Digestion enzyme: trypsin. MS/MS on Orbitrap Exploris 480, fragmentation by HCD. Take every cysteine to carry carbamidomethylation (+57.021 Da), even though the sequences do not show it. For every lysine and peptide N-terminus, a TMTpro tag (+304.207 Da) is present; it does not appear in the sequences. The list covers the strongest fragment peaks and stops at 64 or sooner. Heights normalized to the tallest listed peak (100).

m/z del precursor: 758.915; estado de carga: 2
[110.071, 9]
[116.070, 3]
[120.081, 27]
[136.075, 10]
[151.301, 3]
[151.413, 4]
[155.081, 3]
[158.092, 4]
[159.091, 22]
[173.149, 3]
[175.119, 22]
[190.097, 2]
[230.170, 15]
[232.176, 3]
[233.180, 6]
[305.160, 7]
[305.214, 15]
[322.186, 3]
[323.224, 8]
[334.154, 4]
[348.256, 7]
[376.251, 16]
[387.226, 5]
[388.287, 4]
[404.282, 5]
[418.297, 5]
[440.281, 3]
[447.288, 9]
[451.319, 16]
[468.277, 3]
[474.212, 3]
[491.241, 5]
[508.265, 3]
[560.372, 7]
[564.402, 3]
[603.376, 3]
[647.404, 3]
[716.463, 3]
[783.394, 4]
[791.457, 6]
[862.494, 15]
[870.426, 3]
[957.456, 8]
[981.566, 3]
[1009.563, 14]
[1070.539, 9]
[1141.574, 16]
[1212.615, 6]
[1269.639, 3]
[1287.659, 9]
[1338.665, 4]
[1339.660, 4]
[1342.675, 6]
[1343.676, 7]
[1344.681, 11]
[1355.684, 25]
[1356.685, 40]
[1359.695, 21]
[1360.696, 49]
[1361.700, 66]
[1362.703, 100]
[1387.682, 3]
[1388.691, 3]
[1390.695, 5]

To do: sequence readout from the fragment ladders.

Given a precursor m/z of 758.915 and a charge of 2+, the neutral mass equals 1515.815 Da.

y series, read from the C-terminus, beginning at water plus a proton (19.018):
y1 175.119: +156.101 = R
y2 322.186: +147.067 = F
y3 508.265: +186.079 = W
y(n) 783.394: +275.129 = a mass that would fit F + Q
y(n) 870.426: +87.032 = S
y(n) 957.456: +87.030 = S
y(n) 1070.539: +113.083 = L/I
y(n) 1141.574: +71.035 = A
From: last y ion; to: whole peptide (MH+); difference: 375.25 = A with the terminal +304.21

b series, read from the N-terminus, starting from a proton (1.007):
b1 376.251: +375.244 = A with the terminal +304.21
b2 447.288: +71.037 = A
b3 560.372: +113.084 = L/I
b4 647.404: +87.032 = S
b6 791.457: +144.053 = a mass that would fit G + S
b7 862.494: +71.037 = A
b8 1009.563: +147.069 = F
Final b -> MH+ less water: 489.25 = a gap that this step does not resolve

Between the cleavages of b 791.457 and y 783.394, by the precursor mass: 57.02 = G

Match = AALSSGAFWFR, mass (calc.) = 1515.816 Da. The steps do not tell L from I, so the letters chosen there are not shown by the ladders.

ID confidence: 0.99
Assigned peaks: 120.081 = imm. F, 158.092 = y1-NH3, 159.091 = imm. W, 175.119 = y1, 305.160 = y2-NH3, 305.214 = tag ion, 322.186 = y2, 348.256 = a1, 376.251 = b1, 447.288 = b2, 491.241 = y3-NH3, 508.265 = y3, 560.372 = b3, 647.404 = b4, 783.394 = y6, 791.457 = b6, 862.494 = b7, 870.426 = y7, 957.456 = y8, 981.566 = a8, 1009.563 = b8, 1070.539 = y9, 1141.574 = y10